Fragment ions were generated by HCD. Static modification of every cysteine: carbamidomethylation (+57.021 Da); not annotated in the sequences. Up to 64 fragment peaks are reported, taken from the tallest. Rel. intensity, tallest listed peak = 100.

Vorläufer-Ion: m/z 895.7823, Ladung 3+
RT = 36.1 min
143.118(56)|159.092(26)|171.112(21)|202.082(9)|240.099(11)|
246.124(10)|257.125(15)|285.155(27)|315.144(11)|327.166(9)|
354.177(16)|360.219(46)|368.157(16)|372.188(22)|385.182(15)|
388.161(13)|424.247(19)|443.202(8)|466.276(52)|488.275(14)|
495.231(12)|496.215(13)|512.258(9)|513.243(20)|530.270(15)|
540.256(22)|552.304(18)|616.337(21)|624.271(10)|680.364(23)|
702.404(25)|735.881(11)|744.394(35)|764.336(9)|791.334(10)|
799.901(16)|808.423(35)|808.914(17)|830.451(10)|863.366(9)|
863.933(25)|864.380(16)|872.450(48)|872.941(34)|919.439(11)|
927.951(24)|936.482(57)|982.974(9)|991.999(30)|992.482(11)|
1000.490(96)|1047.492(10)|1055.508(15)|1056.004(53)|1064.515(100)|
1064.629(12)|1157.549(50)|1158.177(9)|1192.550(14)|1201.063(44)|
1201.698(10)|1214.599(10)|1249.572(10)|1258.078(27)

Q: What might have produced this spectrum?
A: GLNSWQQQQQQQQQPRPPPRQQ
Match confidence: 0.99
Alternatives: none close

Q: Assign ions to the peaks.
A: 143.118 = a(2), 159.092 = imm W, 171.112 = b(2), 257.125 = y(2)-H2O, 285.155 = b(3), 354.177 = b(4)-H2O, 372.188 = b(4), 385.182 = QQQ internal, 388.161 = NSW internal, 443.202 = WQQ internal, 488.275 = y(8)^2, 513.243 = QQQQ internal, 540.256 = b(5)-H2O, 552.304 = y(9)^2, 616.337 = y(10)^2, 680.364 = y(11)^2, 735.881 = y(12)-NH3^2, 744.394 = y(12)^2, 799.901 = y(13)-NH3^2, 808.423 = y(13)^2, 863.933 = y(14)-NH3^2, 872.450 = y(14)^2, 936.482 = y(15)^2, 991.999 = y(16)-NH3^2

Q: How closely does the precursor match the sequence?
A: The theoretical m/z is 895.7833, which gives an error of -1.1 ppm.

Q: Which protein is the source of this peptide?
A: Tensin-1 (TNS1, Q9HBL0), residues 771 to 792.

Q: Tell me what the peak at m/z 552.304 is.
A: The ion y(9)^2 accounts for m/z 552.304: the last 9 residues (QPRPPPRQQ), charge 2+.